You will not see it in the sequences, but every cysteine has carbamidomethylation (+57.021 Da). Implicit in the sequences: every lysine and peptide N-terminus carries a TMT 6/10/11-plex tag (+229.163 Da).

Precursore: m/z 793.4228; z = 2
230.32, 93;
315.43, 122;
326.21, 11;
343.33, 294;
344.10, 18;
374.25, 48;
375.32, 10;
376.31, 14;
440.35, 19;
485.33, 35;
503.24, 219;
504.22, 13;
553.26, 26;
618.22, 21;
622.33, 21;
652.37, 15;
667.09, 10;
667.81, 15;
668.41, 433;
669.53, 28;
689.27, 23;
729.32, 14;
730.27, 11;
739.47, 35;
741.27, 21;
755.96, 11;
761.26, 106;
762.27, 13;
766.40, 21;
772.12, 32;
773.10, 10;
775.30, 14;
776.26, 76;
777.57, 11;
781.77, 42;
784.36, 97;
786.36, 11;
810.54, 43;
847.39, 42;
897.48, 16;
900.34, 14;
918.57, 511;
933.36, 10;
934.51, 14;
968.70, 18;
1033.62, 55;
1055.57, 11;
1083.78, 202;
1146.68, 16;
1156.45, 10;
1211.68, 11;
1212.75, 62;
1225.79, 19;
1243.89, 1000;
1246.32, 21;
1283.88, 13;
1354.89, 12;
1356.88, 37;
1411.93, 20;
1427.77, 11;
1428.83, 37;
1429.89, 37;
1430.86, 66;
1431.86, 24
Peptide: LPLDAASADEAAGR (confidence 99%)
Mods: only the fixed ones
Error: +0.0 ppm
Bonds covered: 9 of 13
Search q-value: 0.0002
Protein match: Hect e3 ubiquitin (PAPYR_5611, A0ABQ8UHC6)
Location: 688-701
Organism: Paratrimastix pyriformis
Residues whose order the peaks leave open: P2-L3, A11-R14
Fragment matches:
a1	315.43
b1	343.33
y4	374.25
y4 iso1	375.32
y5-H2O	485.33
y5	503.24
y5 iso1	504.22
b3	553.26
y6	618.22
y13++	622.33
b4	668.41
b4 iso1	669.53
y7	689.27
b5	739.47
y8	776.26
p-H2O++	784.36
b6	810.54
y9	847.39
y10	918.57
y11	1033.62
b9	1083.78
b10	1212.75
y13	1243.89

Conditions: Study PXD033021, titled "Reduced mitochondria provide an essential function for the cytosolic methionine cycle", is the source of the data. The sample was prepared from Paratrimastix pyriformis. Sample details: material: cells; tmt channels: differential centrifugation subcellular fractions (LOPIT). Cleavage enzyme: trypsin. MS instrument: Orbitrap Fusion | fragmentation: CID. Fragments were measured at unit resolution, so match them within 0.5 m/z.